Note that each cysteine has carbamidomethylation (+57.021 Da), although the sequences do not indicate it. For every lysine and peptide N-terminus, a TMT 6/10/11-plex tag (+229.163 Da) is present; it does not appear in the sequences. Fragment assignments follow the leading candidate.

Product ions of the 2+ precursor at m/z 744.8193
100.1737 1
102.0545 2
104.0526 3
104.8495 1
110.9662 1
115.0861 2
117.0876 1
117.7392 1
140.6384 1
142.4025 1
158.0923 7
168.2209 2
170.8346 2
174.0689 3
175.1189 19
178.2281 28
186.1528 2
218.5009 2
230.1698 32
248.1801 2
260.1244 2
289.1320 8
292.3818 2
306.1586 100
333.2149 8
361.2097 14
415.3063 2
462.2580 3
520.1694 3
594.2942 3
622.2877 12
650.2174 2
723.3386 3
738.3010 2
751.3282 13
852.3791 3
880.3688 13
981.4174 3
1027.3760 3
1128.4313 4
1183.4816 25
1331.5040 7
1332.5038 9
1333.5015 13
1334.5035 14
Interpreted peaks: 175.1189 (y1); 306.1586 (y2); 738.3010 (y6); 1027.3760 (y8); 1128.4313 (y9); 361.2097 (b1); 462.2580 (b2); 622.2877 (b3); 751.3282 (b4); 880.3688 (b5); 981.4174 (b6); 1183.4816 (b8); 158.0923 (y1-NH3); 289.1320 (y2-NH3); 333.2149 (a1); 594.2942 (a3); 723.3386 (a4); 852.3791 (a5); 520.1694 (int(TCEE)); 102.0545 (Imm-E); 104.0526 (Imm-M); 230.1698 (intact tag)
Candidate peptides: {"MTCEETSDMR": "very strong"}
Theoretical neutral mass: 1487.6257 Da | Mass error: -1.1 ppm | Share of listed intensity explained: 73% | Residues the ladder does not order: S7-D8

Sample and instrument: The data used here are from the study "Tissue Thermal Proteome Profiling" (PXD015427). The sample analysed here came from Rattus norvegicus. The proteins were cleaved with trypsin. Instrument used: Q Exactive. Fragmentation used: HCD.